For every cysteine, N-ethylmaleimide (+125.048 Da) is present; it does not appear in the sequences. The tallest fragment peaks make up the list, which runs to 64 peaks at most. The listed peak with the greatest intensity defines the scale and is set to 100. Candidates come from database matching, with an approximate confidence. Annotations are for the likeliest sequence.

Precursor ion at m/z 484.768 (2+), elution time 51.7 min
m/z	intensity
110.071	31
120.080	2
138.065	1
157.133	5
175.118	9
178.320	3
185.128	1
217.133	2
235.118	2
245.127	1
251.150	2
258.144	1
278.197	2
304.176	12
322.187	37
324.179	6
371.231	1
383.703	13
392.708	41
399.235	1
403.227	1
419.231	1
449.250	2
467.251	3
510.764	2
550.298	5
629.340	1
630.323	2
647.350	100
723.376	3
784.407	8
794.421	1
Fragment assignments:
* 175.12 = y1 +R
* 403.23 = y3 +LD
* 550.30 = y4 +F
* 647.35 = y5 +P
* 324.18 = y5++
* 784.41 = y6 +H
* 392.71 = y6++
* 449.25 = y7++ +L
* 185.13 = b2 +AL
* 322.19 = b3 +H
* 794.42 = b7
* 629.34 = y5-H2O
* 630.32 = y5-NH3
* 383.70 = y6-H2O++
* 304.18 = b3-H2O
* 157.13 = a2
* 217.13 = int(PF-CO)
* 235.12 = int(HP)
* 245.13 = int(PF)
* 251.15 = int(LH)
* 110.07 = imm H
* 120.08 = imm F
Interpretation: ALHPFLDR (confidence 0.99)
Mods: none | Elemental formula: C45H69N13O11 | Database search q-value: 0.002 | Precursor neutral mass: 967.521 Da | Order not shown by the fragments: L6-D7

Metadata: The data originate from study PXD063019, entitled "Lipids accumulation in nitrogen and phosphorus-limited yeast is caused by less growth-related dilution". Species in the dataset: Yarrowia lipolytica and Rhodotorula toruloides. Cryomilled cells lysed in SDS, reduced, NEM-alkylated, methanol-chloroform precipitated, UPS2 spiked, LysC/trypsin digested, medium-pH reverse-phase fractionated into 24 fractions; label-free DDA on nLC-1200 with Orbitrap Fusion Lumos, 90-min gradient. Sample conditions: strain: IFO0880; material: cells; method: label-free data-dependent acquisition, Orbitrap Fusion Lumos. Digestion enzyme: trypsin. Fragmentation mode: HCD.